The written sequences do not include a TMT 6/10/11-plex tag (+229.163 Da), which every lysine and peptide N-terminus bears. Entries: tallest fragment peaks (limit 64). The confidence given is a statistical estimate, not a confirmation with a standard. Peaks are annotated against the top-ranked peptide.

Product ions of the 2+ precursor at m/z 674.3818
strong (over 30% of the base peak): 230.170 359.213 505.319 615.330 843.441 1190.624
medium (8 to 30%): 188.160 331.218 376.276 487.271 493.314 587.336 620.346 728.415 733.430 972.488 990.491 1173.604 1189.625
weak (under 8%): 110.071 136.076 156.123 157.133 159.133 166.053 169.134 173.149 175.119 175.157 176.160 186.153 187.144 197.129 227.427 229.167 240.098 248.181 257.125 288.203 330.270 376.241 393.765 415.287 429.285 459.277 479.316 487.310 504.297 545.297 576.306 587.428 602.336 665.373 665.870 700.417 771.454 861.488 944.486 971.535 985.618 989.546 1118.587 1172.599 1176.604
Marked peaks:
230.170  tag ion
505.319  y_2
843.441  b_5
615.330  b_3
359.213  b_1
376.276  y_1
620.346  y_3
487.271  b_2
331.218  a_1
733.430  y_4
587.336  a_3
972.488  b_6
728.415  b_4
861.488  y_5
459.277  a_2
989.546  y_6
700.417  a_4
665.870  precursor-NH3++
487.310  y_2-H2O
257.125  internal-QQ
944.486  a_6
971.535  y_6-H2O
602.336  y_3-H2O
665.373  precursor-H2O++
Sequences that fit: {"EQQIDEK": "85%", "EQQLDEK": "15%"}
The sequence fits with Ile and with Leu.
Calculated mass: 1346.7447 Da
Error: +3.2 ppm
Matched intensity: 67%
Bond coverage: 6 of 6
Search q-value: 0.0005
Measured neutral mass: 1346.749 Da

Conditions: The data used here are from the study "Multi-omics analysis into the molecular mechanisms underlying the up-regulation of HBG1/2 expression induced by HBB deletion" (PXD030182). The sample originates from Homo sapiens. FASP trypsin digestion, 6-plex TMT labelling, HPLC peptide fractionation, TiO2 phosphopeptide enrichment; nano-LC (EASY-nLC 1000) C18 gradient with formic acid/acetonitrile, Orbitrap Exploris 480, DDA top-15 HCD. Experimental condition: strain: HUDEP2; material: cells; mixed conditions: wild type and HBB knockout. Digestion enzyme: trypsin. For these spectra the fragmentation method was HCD.